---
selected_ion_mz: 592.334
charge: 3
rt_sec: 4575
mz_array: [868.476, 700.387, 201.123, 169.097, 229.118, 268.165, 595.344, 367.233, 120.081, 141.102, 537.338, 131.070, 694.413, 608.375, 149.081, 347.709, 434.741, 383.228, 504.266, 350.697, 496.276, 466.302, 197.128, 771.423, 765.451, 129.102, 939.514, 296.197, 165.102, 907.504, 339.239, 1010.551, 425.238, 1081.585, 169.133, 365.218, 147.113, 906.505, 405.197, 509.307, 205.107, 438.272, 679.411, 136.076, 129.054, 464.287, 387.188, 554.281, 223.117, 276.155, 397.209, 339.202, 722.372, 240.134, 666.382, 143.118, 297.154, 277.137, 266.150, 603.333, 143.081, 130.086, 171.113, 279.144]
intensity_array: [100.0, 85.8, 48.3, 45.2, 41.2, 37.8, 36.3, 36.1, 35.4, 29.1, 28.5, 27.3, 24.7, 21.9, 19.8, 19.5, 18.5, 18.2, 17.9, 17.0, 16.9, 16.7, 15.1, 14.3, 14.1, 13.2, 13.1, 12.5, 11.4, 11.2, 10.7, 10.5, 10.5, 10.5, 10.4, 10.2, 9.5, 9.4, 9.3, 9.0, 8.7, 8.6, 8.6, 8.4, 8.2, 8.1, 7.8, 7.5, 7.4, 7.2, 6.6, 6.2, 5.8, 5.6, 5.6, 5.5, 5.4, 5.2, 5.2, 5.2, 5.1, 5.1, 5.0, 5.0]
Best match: VEPAVVVAAAPAPVVEEK
Estimated probability: 99%
Chemical formula: C81H135N19O25
Calculated mass: 1773.9877 Da
Intensity explained: 75%
Bond coverage: 15 of 17
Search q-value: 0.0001
Source protein: CRAL-TRIO domain-containing protein (AXG93_725s1190, A0A176WE05)
Neutral mass: 1773.980 Da
Assignments: 129.102 (y1-H2O), 130.086 (y1-NH3), 141.102 (PA-CO internal), 143.081 (AA internal), 143.118 (AV-CO internal), 147.113 (y1), 169.097 (PA internal), 169.133 (PV-CO internal), 171.113 (AV internal), 197.128 (PV internal), 201.123 (a2), 229.118 (b2), 240.134 (AAP internal), 266.150 (PAP internal), 268.165 (PAV internal), 276.155 (y2), 296.197 (PVV internal), 350.697 (y6++), 365.218 (PAPV internal), 367.233 (PAVV internal), 387.188 (y3-H2O), 397.209 (b4), 405.197 (y3), 425.238 (PVVE internal), 434.741 (y8++), 464.287 (PAPVV internal), 466.302 (PAVVV internal), 496.276 (b5), 504.266 (y4), 537.338 (PAVVVA internal), 554.281 (PVVEE internal), 595.344 (b6), 603.333 (y5), 694.413 (b7), 700.387 (y6), 765.451 (b8), 771.423 (y7), 868.476 (y8), 939.514 (y9), 1010.551 (y10), 1081.585 (y11)

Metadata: The specimen is from Marchantia polymorpha. The peptides result from digestion with trypsin. These are HCD spectra acquired on Orbitrap Exploris 480.